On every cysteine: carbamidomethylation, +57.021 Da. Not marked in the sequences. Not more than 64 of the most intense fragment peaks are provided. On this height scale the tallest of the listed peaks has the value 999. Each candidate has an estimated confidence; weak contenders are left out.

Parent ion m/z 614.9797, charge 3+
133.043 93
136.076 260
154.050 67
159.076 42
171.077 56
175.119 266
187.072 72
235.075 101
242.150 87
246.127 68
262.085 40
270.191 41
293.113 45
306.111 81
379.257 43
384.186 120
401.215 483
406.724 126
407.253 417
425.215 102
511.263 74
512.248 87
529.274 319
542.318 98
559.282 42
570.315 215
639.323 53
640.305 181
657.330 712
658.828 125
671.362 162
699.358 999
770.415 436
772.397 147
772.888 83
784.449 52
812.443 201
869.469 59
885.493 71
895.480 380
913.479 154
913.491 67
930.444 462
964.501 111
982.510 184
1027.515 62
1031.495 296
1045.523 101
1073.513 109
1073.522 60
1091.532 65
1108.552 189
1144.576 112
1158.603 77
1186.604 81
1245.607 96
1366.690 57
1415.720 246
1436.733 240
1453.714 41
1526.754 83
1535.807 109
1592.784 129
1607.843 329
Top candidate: RLHYELTCLQQPER (99%)
Mods: only the fixed ones; Calculated mass: 1841.9207 Da; Matched intensity: 69%; Cleavages seen: 11 of 13
Ion assignments:
175.119 y1
401.215 y3
529.274 y4
657.330 y5
770.415 y6
930.444 y7
1031.495 y8
1144.576 y9
270.191 b2
407.253 b3
570.315 b4
699.358 b5
812.443 b6
406.724 b6++
913.491 b7
1073.522 b8
1186.604 b9
384.186 y3-NH3
511.263 y4-H2O
512.248 y4-NH3
639.323 y5-H2O
640.305 y5-NH3
895.480 b7-H2O
379.257 a3
542.318 a4
671.362 a5
784.449 a6
885.493 a7
1045.523 a8
1158.603 a9
242.150 int. LQ
262.085 int. TC
293.113 int. YE
133.043 immonium C(cam)
136.076 immonium Y

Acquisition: The sample originates from Verticillium dahliae JR2. The sample: strain: JR2; material: mycelium; medium: potato dextrose medium; time: 72 h growth; extract: GFP-Trap affinity pull-down. Protease used: trypsin. Instrument: Q Exactive HF. These are deconvoluted peaks, so an ion of higher charge, the precursor included, can appear at its 1+ m/z.